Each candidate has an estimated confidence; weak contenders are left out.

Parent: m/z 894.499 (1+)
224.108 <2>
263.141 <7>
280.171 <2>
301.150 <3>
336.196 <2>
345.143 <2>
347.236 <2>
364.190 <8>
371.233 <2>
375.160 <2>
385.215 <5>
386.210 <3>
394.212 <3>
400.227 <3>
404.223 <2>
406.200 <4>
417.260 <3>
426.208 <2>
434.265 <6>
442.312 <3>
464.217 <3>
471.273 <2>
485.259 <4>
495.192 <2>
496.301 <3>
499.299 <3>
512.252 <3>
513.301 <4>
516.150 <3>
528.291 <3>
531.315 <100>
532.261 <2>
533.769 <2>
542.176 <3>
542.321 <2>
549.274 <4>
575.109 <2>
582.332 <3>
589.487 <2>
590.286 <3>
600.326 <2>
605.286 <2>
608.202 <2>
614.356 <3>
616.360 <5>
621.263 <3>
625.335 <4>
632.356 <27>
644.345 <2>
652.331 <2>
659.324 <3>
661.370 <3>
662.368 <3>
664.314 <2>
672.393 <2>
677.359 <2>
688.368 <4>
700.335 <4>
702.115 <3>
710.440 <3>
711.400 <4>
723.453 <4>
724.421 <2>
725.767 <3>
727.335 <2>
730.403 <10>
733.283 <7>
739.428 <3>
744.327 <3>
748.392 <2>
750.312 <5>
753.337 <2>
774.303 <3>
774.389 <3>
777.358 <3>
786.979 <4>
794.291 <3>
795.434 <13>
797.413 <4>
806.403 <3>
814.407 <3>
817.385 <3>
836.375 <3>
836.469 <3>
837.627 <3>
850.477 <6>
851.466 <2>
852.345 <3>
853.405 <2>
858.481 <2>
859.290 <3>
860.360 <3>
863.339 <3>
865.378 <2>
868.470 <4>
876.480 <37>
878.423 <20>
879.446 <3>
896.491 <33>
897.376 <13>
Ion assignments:
263.141	b(2)
336.196	a(3)
347.236	y(3)
364.190	b(3)
385.215	int PSIS
434.265	y(4)
513.301	y(5)-H2O
531.315	y(5)
614.356	y(6)-H2O
632.356	y(6)
661.370	b(6)
748.392	b(7)
795.434	y(7)
876.480	prec-H2O
Leading candidate: VYTPSISK (99%)
PTMs: none; Protein: Threonylcarbamoyladenosine tRNA methylthiotransferase (CDKAL1, Q5VV42); Protein's organism: Homo sapiens

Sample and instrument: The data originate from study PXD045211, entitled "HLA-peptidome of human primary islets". The analysed material came from Homo sapiens. Sample details: material: pancreatic islets; clinical group: non-diabetic donor; treatment: none (untreated); extract: HLA class I-bound peptides (W6/32 immunoprecipitation). Note that the peptides were measured with no protease digestion. The instrument was timsTOF SCP.